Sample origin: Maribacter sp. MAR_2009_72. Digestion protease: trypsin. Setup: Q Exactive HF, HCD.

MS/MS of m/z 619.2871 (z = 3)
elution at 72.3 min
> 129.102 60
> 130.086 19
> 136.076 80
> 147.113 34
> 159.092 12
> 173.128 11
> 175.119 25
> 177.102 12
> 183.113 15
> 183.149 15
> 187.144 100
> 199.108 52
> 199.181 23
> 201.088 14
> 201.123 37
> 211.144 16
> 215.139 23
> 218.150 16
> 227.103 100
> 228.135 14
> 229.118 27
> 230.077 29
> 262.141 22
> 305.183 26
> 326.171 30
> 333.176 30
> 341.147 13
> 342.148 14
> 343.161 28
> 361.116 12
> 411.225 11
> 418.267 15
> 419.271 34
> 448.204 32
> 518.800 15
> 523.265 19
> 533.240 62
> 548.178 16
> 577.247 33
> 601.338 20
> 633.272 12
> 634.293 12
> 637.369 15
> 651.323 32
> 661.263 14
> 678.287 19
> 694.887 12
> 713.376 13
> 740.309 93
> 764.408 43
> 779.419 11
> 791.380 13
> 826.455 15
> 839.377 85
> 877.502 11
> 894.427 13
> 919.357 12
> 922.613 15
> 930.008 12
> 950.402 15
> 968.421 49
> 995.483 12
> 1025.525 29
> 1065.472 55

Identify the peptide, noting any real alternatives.
  INDMFGLPEVYEDADK, probability 99%

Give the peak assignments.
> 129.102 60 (y1-H2O)
> 130.086 19 (y1-NH3)
> 136.076 80 (imm. Y)
> 147.113 34 (y1)
> 159.092 12 (unknown)
> 173.128 11 (unknown)
> 175.119 25 (unknown)
> 177.102 12 (unknown)
> 183.113 15 (unknown)
> 183.149 15 (unknown)
> 187.144 100 (unknown)
> 199.108 52 (unknown)
> 199.181 23 (unknown)
> 201.088 14 (unknown)
> 201.123 37 (unknown)
> 211.144 16 (unknown)
> 215.139 23 (unknown)
> 218.150 16 (unknown)
> 227.103 100 (unknown)
> 228.135 14 (b2)
> 229.118 27 (unknown)
> 230.077 29 (unknown)
> 262.141 22 (y2)
> 305.183 26 (unknown)
> 326.171 30 (PEV internal)
> 333.176 30 (y3)
> 341.147 13 (unknown)
> 342.148 14 (unknown)
> 343.161 28 (b3)
> 361.116 12 (NDM internal)
> 411.225 11 (unknown)
> 418.267 15 (unknown)
> 419.271 34 (unknown)
> 448.204 32 (y4)
> 518.800 15 (unknown)
> 523.265 19 (unknown)
> 533.240 62 (y9²⁺)
> 548.178 16 (unknown)
> 577.247 33 (y5)
> 601.338 20 (unknown)
> 633.272 12 (unknown)
> 634.293 12 (unknown)
> 637.369 15 (unknown)
> 651.323 32 (unknown)
> 661.263 14 (b6-NH3)
> 678.287 19 (b6)
> 694.887 12 (unknown)
> 713.376 13 (unknown)
> 740.309 93 (y6)
> 764.408 43 (unknown)
> 779.419 11 (unknown)
> 791.380 13 (b7)
> 826.455 15 (unknown)
> 839.377 85 (y7)
> 877.502 11 (unknown)
> 894.427 13 (unknown)
> 919.357 12 (unknown)
> 922.613 15 (unknown)
> 930.008 12 (unknown)
> 950.402 15 (y8-H2O)
> 968.421 49 (y8)
> 995.483 12 (unknown)
> 1025.525 29 (unknown)
> 1065.472 55 (y9)